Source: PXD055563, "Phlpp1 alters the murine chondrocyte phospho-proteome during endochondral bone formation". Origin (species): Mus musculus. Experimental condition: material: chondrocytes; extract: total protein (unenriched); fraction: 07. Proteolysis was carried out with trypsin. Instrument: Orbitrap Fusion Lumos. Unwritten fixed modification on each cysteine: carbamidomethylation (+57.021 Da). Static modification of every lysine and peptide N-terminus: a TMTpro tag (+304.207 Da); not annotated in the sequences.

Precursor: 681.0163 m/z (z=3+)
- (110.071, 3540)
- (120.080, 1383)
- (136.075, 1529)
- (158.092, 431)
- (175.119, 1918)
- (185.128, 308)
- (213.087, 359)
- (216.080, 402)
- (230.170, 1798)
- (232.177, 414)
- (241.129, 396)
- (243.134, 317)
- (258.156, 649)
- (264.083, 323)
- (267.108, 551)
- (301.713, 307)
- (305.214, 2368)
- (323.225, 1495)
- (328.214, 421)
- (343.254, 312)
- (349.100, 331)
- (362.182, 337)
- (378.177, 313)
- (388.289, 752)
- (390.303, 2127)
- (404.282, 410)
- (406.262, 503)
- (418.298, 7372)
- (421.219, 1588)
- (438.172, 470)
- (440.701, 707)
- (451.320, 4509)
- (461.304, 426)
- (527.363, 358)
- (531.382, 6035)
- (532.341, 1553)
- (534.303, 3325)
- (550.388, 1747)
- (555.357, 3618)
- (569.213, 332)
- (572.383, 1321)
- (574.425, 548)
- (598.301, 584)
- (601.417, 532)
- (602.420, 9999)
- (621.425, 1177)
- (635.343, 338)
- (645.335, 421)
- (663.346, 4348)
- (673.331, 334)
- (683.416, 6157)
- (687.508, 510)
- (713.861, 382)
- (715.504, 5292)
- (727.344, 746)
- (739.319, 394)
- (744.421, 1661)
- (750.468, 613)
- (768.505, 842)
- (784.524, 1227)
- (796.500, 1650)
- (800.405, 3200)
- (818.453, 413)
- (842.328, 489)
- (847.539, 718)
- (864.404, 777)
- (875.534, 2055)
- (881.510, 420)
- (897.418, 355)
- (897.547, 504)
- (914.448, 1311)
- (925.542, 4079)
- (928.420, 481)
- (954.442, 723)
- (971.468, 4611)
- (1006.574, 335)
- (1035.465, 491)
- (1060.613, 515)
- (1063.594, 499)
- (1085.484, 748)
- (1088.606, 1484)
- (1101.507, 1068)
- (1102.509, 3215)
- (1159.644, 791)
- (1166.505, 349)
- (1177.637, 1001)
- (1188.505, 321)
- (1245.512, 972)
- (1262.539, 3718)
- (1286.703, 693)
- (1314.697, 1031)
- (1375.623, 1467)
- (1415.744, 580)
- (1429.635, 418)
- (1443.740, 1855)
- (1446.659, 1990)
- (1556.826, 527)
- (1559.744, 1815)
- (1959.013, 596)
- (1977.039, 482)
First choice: ILALCMGNHELYM(ox)R
Posterior probability: 0.99
Molecular formula: C82[13C]7H146N22[15N]2O24S3
Theoretical neutral mass: 2040.0279 Da
Bonds covered: 12 of 13
Precursor neutral mass: 2040.027 Da
Order not shown by the fragments: Y12-M13
Peak identities: H immonium at 110.07 | Y immonium at 136.08 | y1-NH3 at 158.09 | y1 at 175.12 | y2-CH4SO at 258.16 | cleaved tag at 305.21 | internal CMG at 349.10 | a1 at 390.30 | b1 at 418.30 | y3-CH4SO at 421.22 | internal GNHE at 438.17 | b2 at 531.38 | y4-CH4SO at 534.30 | a3 at 574.43 | y4 at 598.30 | b3 at 602.42 | y5-CH4SO at 663.35 | a4 at 687.51 | b10-NH3²⁺ at 713.86 | b4 at 715.50 | y5 at 727.34 | y6-CH4SO at 800.41 | a5 at 847.54 | y6 at 864.40 | b5 at 875.53 | y7-CH4SO at 914.45 | y8-CH4SO at 971.47 | b6 at 1006.57 | y8 at 1035.47 | b7 at 1063.59 | y9-CH4SO at 1102.51 | y9 at 1166.51 | b8 at 1177.64 | y10-CH4SO at 1262.54 | a9 at 1286.70 | b9 at 1314.70 | y11-CH4SO at 1375.62 | a10 at 1415.74 | b10 at 1443.74 | y12-CH4SO at 1446.66 | b11 at 1556.83 | y13-CH4SO at 1559.74